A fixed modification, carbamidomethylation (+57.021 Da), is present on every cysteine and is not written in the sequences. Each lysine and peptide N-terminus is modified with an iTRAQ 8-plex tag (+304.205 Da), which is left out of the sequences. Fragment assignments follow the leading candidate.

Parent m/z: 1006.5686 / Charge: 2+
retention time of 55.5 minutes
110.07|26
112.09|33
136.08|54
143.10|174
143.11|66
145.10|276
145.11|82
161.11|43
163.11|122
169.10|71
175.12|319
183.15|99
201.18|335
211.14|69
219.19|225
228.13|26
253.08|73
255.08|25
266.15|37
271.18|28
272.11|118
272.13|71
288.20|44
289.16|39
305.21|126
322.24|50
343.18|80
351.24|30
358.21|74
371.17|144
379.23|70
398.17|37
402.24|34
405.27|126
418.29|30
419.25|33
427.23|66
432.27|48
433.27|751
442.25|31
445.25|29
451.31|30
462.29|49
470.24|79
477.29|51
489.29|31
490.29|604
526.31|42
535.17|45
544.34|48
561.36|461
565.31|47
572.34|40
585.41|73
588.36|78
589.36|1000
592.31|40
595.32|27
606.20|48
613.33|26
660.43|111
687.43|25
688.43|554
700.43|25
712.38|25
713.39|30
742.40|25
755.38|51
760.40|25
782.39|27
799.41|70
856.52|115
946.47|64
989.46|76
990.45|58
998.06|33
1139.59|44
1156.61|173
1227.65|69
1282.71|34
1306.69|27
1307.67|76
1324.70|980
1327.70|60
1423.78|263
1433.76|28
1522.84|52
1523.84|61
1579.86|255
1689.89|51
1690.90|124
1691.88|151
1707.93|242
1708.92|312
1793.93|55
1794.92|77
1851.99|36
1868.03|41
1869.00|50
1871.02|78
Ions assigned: 589.36: b3, 1324.70: y11, 433.27: b1, 490.29: b2, 688.43: b4, 561.36: a3, 175.12: y1, 1423.78: y12, 1579.86: y14, 1156.61: y9, 405.27: a1, 856.52: b6, 660.43: a4, 183.15: internal PI-CO, 1307.67: y11-NH3, 358.21: internal PIF, 169.10: internal PA, 272.13: y2-NH3, 379.23: internal PAPI, 799.41: y6, 211.14: internal PI, 1227.65: y10, 946.47: y7, 1523.84: y13+i, 136.08: immonium Y, 1522.84: y13, 462.29: a2, 565.31: y4, 1139.59: y9-NH3, 592.31: internal PIFSF, 572.34: b3-NH3, 289.16: y2, 266.15: internal PAP, 398.17: internal SFY, 402.24: y3, 998.06: prec-NH3²⁺, 112.09: immonium R-NH3, 445.25: internal PIFS, 1306.69: y11-H2O, 613.33: internal PAPIFS, 228.13: internal LN, 712.38: y5
Peptide call: QGVVPAPIFSFYLNR (99%)
Theoretical neutral mass: 2011.1198 Da | Error: +1.4 ppm | Matched intensity: 61% | Bonds covered: 13 of 14 | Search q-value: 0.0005 | Precursor neutral mass: 2011.123 Da

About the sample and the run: This sample is of Penaeus vannamei origin. Digestion: trypsin. Measurements were performed with Q Exactive HF as the instrument.